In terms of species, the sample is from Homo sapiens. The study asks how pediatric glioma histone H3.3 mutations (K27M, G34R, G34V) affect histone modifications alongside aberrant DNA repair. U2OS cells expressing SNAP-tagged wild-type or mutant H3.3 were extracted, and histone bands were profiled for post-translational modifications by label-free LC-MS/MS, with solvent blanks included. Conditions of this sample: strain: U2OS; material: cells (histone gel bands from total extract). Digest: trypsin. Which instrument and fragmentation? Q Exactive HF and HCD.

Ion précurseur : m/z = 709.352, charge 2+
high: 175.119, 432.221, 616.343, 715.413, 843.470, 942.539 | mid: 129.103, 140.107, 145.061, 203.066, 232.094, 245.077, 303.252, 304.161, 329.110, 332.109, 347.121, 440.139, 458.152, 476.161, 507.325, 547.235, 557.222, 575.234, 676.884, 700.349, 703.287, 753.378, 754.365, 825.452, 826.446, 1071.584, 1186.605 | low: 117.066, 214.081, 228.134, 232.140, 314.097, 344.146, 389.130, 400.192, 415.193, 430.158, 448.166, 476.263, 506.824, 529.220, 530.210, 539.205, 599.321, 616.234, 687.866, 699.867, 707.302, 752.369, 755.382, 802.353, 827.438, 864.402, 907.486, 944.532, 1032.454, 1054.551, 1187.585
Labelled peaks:
* 175.12 = y1 +R
* 304.16 = y2 +E
* 432.22 = y3 +Q
* 616.34 = y4 +K[+56.0262]
* 715.41 = y5 +V
* 843.47 = y6 +Q
* 942.54 = y7 +V
* 1071.58 = y8 +E
* 1186.61 = y9 +D
* 145.06 = b2 +SG
* 232.09 = b3 +S
* 347.12 = b4 +D
* 476.16 = b5 +E
* 575.23 = b6 +V
* 703.29 = b7 +Q
* 802.35 = b8 +V
* 415.19 = y3-NH3
* 599.32 = y4-NH3
* 825.45 = y6-H2O
* 826.45 = y6-NH3
* 1054.55 = y8-NH3
* 214.08 = b3-H2O
* 329.11 = b4-H2O
* 458.15 = b5-H2O
* 557.22 = b6-H2O
* 117.07 = a2
* 448.17 = a5
* 547.24 = a6
* 700.35 = p-H2O++
* 203.07 = SD internal
* 228.13 = VQ internal
* 245.08 = DE internal
* 314.10 = SDE-H2O internal
* 332.11 = SDE internal
* 344.15 = DEV internal
* 389.13 = GSDE internal
Peptide call: SGSDEVQVK[+56.0262]QER, probable, 90%
Molecular formula: C57H96N18O24
Monoisotopic mass: 1416.6845 Da
From protein: Complement C3 (C3, Q2UVX4)
Protein positions: 1569-1580
Protein's organism: Bos taurus
Neutral mass: 1416.689 Da
Stretches of unproven order: S1-G2